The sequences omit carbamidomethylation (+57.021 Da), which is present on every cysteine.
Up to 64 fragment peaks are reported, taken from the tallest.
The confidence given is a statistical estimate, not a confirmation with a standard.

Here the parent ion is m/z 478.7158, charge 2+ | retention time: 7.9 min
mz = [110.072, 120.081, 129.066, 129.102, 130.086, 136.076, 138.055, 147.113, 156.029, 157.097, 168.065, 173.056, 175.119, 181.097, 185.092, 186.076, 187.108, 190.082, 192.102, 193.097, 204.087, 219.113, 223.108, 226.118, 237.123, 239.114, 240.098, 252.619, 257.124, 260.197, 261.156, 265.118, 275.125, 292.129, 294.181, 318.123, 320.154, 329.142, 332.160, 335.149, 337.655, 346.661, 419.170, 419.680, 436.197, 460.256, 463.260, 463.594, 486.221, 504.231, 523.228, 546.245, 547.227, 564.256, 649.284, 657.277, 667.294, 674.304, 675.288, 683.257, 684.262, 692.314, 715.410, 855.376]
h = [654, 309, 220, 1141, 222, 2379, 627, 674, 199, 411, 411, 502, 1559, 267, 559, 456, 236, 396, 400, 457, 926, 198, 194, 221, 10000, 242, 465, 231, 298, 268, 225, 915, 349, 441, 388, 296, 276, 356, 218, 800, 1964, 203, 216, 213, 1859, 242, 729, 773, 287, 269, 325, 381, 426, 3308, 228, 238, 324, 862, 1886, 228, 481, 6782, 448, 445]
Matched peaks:
136.08  Y immonium
175.12  y1
237.12  a2
257.12  internal QQ
265.12  b2
292.13  internal YQ
318.12  y2-17
335.15  y2
337.66  y5-18^2
346.66  y5^2
419.17  y3-17
419.68  y6-17^2
436.20  y3
546.25  y4-18
547.23  y4-17
564.26  y4
674.30  y5-18
675.29  y5-17
692.31  y5
855.38  y6
Top hit: TYQQTCR
Probability: 99%
Elemental formula: C38H61N13O14S
Precursor mass error: -1.2 ppm
From protein: Kinetochore protein NDC80 (A0A0F7SJL8)
Position in protein: 157-163
Species: Phaffia rhodozyma
Neutral mass: 955.417 Da
Order taken from the database: none

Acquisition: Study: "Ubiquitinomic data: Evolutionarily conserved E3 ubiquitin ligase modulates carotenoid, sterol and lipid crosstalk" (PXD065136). Organism(s): Phaffia rhodozyma. The sample: strain: CBS 6938; material: cells; time: 12 h culture; extract: K-ε-GG ubiquitin remnant peptide enrichment. Enzyme: trypsin. Instrument used: Q Exactive HF-X. Fragmentation used: HCD.